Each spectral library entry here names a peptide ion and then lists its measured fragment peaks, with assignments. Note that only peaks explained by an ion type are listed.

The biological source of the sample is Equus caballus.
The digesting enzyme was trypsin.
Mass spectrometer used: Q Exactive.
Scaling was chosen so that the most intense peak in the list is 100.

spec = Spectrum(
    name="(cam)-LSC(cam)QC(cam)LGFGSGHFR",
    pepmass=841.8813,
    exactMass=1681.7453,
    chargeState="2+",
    ms2=[
    (143.118, 100, "a1"),
    (864.412, 43, "y8"),
    (660.322, 22, "y6"),
    (133.043, 21, "imm(C(cam))"),
    (1137.530, 17, "y10"),
    (977.497, 16, "y9"),
    (289.097, 16, "int. C(cam)Q"),
    (175.119, 15, "y1"),
    (1512.647, 12, "y13"),
    (400.164, 11, "b3-H2O"),
    (1425.617, 10, "y12"),
    (258.145, 10, "b2"),
    (807.392, 9, "y7"),
    (1265.580, 9, "y11"),
    (240.135, 9, "b2-H2O"),
    (230.150, 8, "a2"),
    (322.188, 8, "y2"),
    (358.119, 6, "int. SC(cam)Q-H2O"),
    (516.270, 6, "y4"),
    (603.302, 6, "y5"),
    (449.128, 5, "int. C(cam)QC(cam)"),
    (706.264, 5, "b5"),
    (1248.554, 5, "y11-NH3"),
    (459.247, 4, "y3"),
    (546.233, 4, "b4"),
    (248.070, 4, "int. SC(cam)"),
    (376.129, 3, "int. SC(cam)Q")
]
)
Conf.: highly likely, 85%